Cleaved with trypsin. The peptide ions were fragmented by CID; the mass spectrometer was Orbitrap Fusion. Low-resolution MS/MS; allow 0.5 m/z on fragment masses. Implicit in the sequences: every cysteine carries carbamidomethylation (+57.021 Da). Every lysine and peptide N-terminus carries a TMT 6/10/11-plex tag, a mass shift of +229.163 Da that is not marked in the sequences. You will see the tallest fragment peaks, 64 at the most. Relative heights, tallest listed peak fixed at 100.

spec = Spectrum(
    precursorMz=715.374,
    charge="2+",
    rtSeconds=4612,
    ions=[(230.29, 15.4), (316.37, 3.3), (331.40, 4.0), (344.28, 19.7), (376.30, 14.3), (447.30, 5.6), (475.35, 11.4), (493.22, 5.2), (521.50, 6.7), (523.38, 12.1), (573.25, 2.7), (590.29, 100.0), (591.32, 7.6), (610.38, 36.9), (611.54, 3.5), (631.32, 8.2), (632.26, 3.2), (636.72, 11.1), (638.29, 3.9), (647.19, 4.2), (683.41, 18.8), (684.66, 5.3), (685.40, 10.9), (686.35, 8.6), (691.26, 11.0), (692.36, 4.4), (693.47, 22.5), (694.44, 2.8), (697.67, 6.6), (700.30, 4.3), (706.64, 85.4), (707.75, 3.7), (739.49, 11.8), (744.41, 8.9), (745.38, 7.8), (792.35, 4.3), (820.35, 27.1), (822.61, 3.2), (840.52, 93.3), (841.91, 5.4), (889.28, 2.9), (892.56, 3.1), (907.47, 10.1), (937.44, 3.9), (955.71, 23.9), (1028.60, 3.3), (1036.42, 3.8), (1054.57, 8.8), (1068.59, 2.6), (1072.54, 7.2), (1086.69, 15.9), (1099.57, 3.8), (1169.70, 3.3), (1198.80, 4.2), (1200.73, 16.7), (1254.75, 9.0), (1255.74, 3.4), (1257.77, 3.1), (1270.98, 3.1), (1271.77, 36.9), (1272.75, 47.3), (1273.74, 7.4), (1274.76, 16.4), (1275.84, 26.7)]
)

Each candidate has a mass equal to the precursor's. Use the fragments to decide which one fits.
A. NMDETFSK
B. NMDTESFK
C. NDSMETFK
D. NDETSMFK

Answer B: NMDTESFK.

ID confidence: very strong, 99%
Peak annotations:
m/z 316.37: a1
m/z 344.28: b1
m/z 376.30: y1
m/z 447.30: a2
m/z 475.35: b2
m/z 523.38: y2
m/z 573.25: b3-NH3
m/z 590.29: b3
m/z 591.32: b3 M+1
m/z 610.38: y3
m/z 611.54: y3 M+1
m/z 691.26: b4
m/z 692.36: b4 M+1
m/z 706.64: parent-H2O^2
m/z 739.49: y4
m/z 820.35: b5
m/z 822.61: y5-H2O
m/z 840.52: y5
m/z 907.47: b6
m/z 937.44: y6-H2O
m/z 955.71: y6
m/z 1036.42: b7-H2O
m/z 1054.57: b7
m/z 1068.59: y7-H2O
m/z 1086.69: y7